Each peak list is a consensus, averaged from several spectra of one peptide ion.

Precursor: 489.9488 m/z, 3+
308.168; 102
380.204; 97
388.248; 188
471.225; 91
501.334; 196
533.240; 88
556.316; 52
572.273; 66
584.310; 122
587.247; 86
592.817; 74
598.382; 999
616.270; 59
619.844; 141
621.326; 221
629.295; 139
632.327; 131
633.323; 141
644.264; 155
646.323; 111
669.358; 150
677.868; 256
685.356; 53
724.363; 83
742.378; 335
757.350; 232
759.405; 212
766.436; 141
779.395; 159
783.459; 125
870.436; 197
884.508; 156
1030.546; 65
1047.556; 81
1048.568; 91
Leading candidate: ILGHYTGQPLLGAK
Match probability: 0.99
Mods: none | Calculated monoisotopic mass: 1466.8245 Da | Share of listed intensity explained: 68% | Cleavages seen: 10 of 13 | Residues the ladder does not order: L11-K14
Ions assigned: 598.382 (y6); 742.378 (b7); 677.868 (y13 2+); 621.326 (y12 2+); 870.436 (b8); 501.334 (y5); 388.248 (y4); 884.508 (y9); 669.358 (y13-NH3 2+); 766.436 (y8-NH3); 783.459 (y8); 584.310 (b5); 308.168 (LGH internal); 471.225 (LGHY internal); 1048.568 (y10 M+1); 724.363 (b7-H2O); 1047.556 (y10); 592.817 (y11 2+); 1030.546 (y10-NH3); 685.356 (b6); 556.316 (a5)

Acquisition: Taxon: Zea mays. Ion dissociation was performed by CID.